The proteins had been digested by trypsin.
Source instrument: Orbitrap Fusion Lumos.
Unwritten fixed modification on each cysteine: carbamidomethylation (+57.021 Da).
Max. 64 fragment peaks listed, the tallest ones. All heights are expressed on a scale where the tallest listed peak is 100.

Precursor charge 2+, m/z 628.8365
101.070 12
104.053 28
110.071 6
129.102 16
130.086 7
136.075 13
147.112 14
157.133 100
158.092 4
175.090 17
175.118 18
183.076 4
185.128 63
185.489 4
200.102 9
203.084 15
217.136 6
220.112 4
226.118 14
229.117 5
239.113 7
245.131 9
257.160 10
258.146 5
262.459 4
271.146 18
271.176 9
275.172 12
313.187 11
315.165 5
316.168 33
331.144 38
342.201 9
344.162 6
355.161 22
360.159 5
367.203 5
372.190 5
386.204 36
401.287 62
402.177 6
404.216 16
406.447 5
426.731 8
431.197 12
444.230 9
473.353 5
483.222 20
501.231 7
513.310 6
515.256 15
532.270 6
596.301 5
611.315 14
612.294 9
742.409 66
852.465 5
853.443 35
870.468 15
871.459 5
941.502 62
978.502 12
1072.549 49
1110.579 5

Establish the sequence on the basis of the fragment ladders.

For the precursor at m/z 628.8365 in charge state 2+, the neutral mass is 1255.658 Da.

y ions, from the C-terminus, starting at water plus a proton (19.018):
y1 147.112: +128.094 = K
y2 275.172: +128.060 = Q
y3 404.216: +129.044 = E
y4 532.270: +128.054 = Q
y6 742.409: +210.139 = a gap consistent with L/I + P
y7 870.468: +128.059 = Q
y8 941.502: +71.034 = A
y9 1072.549: +131.047 = M
Spacing between the final y ion and MH+: 184.12 = a gap consistent with A + L/I

The b ladder begins at 1.007 (a proton) and is read from the N-terminus:
b2 185.128: +184.121 = a gap consistent with A + L/I
b3 316.168: +131.040 = M
b5 515.256: +199.088 = a gap consistent with A + Q

Putting the steps together: {184.121}MAQ{210.139}QEQK. This is not a full sequence.

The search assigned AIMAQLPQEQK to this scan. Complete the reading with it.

Gap 184.121 -> AI (184.121)
Gap 210.139 -> LP (210.137)
The peptide's calculated mass is 1255.659 Da.

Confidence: 0.99
Assigned peaks: 147.112: y1 | 275.172: y2 | 404.216: y3 | 532.270: y4 | 315.165: y5^2 | 742.409: y6 | 870.468: y7 | 941.502: y8 | 1072.549: y9 | 185.128: b2 | 316.168: b3 | 515.256: b5 | 129.102: y1-18 | 130.086: y1-17 | 257.160: y2-18 | 258.146: y2-17 | 386.204: y3-18 | 612.294: y5-17 | 852.465: y7-18 | 853.443: y7-17 | 426.731: y7-18^2 | 611.315: b6-17 | 157.133: a2 | 175.090: int(MA-28) | 200.102: int(AQ) | 203.084: int(MA) | 217.136: int(IM-28) | 226.118: int(PQ) | 245.131: int(IM) | 313.187: int(AQL) | 331.144: int(MAQ) | 355.161: int(PQE) | 483.222: int(PQEQ) | 101.070: imm. Q | 104.053: imm. M